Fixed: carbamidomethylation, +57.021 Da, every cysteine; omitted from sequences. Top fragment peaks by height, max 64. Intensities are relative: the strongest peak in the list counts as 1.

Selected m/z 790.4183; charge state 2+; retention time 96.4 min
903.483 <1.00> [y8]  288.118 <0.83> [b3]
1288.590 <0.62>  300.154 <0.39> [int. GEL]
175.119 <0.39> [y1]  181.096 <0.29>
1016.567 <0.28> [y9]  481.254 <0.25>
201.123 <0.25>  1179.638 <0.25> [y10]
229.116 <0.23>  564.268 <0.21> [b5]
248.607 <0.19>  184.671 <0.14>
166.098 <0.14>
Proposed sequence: TGELYIGKEEATLR
Posterior probability: 90%
Next best: nothing close
Molecular formula: C69H114N18O24
Calculated monoisotopic mass: 1578.8253 Da
Cleavages seen: 5 of 13
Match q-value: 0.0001

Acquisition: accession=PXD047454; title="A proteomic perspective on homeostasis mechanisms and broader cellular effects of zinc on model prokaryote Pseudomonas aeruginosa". Organism: Pseudomonas aeruginosa PAO1. Recorded for this sample: material: cells; medium: M9 minimal medium; time: 16 h (mid-log phase). Peptides were generated by digestion with trypsin. What were the spectra measured on? Q Exactive.